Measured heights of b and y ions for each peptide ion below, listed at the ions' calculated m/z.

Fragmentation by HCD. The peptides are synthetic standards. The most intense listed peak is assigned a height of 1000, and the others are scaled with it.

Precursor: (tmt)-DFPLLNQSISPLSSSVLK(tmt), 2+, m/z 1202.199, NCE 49
    (345.197, 1000) [b1]
    (376.276, 160) [y1]
    (489.360, 110) [y2]
    (492.266, 410) [b2]
    (588.428, 20) [y3]
    (589.318, 290) [b3]
    (702.402, 230) [b4]
    (762.492, 20) [y5]
    (815.486, 70) [b5]
    (849.524, 20) [y6]
    (929.529, 50) [b6]
    (1057.588, 20) [b7]
    (1059.661, 20) [y8]

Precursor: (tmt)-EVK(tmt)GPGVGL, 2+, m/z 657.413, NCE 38
    (132.102, 20) [y1]
    (189.123, 50) [y2]
    (288.192, 20) [y3]
    (345.213, 10) [y4]
    (359.213, 600) [b1]
    (436.784, 420) [b4++]
    (442.266, 120) [y5]
    (458.281, 230) [b2]
    (485.310, 80) [b5++]
    (499.287, 80) [y6]
    (513.821, 1000) [b6++]
    (563.355, 870) [b7++]
    (591.866, 420) [b8++]
    (815.539, 60) [b3]
    (856.545, 120) [y7]
    (872.561, 50) [b4]
    (955.614, 110) [y8]
    (1026.635, 30) [b6]

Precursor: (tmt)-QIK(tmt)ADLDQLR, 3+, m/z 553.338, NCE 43
    (175.119, 840) [y1]
    (288.203, 90) [y2]
    (358.229, 540) [b1]
    (414.789, 210) [b3++]
    (416.262, 1000) [y3]
    (450.308, 90) [b4++]
    (471.313, 150) [b2]
    (507.821, 920) [b5++]
    (531.289, 60) [y4]
    (564.363, 100) [b6++]
    (594.351, 60) [y8++]
    (621.877, 710) [b7++]
    (644.373, 410) [y5]
    (650.893, 90) [y9++]
    (685.906, 130) [b8++]
    (742.448, 60) [b9++]
    (759.400, 60) [y6]
    (830.437, 80) [y7]

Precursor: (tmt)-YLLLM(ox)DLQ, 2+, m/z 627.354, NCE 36
    (147.076, 400) [y1]
    (260.160, 60) [y2]
    (393.234, 160) [b1]
    (506.318, 420) [b2]
    (619.402, 1000) [b3]
    (732.486, 770) [b4]
    (879.521, 60) [b5]
    (994.548, 510) [b6]
    (1107.632, 20) [b7]

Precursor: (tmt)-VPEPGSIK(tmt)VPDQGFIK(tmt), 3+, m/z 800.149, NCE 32
    (329.239, 1000) [b1]
    (376.276, 170) [y1]
    (426.291, 10) [b2]
    (489.360, 70) [y2]
    (517.298, 30) [y7++]
    (555.334, 130) [b3]
    (633.895, 210) [b8++]
    (636.428, 20) [y3]
    (683.429, 290) [b9++]
    (693.450, 60) [y4]
    (745.461, 50) [y9++]
    (789.469, 190) [b11++]
    (796.440, 10) [b6]
    (802.003, 20) [y10++]
    (821.508, 140) [y5]
    (845.519, 20) [y11++]
    (853.498, 20) [b12++]
    (909.524, 10) [b7]
    (922.556, 250) [y13++]
    (936.535, 10) [y6]
    (955.543, 20) [b14++]
    (987.077, 10) [y14++]
    (1012.085, 10) [b15++]
    (1033.588, 200) [y7]
    (1035.604, 480) [y15++]
    (1132.656, 30) [y8]

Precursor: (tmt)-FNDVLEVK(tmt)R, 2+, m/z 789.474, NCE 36
    (175.119, 430) [y1]
    (377.239, 260) [b1]
    (437.290, 20) [y5++]
    (486.824, 290) [y6++]
    (491.282, 130) [b2]
    (532.377, 80) [y2]
    (544.337, 30) [y7++]
    (601.359, 30) [y8++]
    (606.308, 1000) [b3]
    (631.445, 240) [y3]
    (702.419, 210) [b8++]
    (705.377, 200) [b4]
    (760.488, 190) [y4]
    (818.461, 150) [b5]
    (873.572, 180) [y5]
    (947.504, 270) [b6]
    (972.640, 620) [y6]
    (1046.572, 130) [b7]
    (1087.667, 110) [y7]
    (1201.710, 250) [y8]

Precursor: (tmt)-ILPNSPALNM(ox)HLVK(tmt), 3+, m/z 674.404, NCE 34
    (343.254, 380) [b1]
    (363.247, 270) [y4++]
    (376.276, 740) [y1]
    (436.765, 80) [y5++]
    (456.338, 530) [b2]
    (475.344, 1000) [y2]
    (493.786, 90) [y6++]
    (588.428, 680) [y3]
    (634.373, 70) [y9++]
    (667.434, 140) [b4]
    (717.392, 160) [b11++]
    (725.487, 380) [y4]
    (754.466, 400) [b5]
    (773.934, 100) [b12++]
    (783.437, 120) [y12++]
    (922.556, 380) [b7]
    (1035.640, 140) [b8]
    (1149.683, 70) [b9]
    (1296.718, 60) [b10]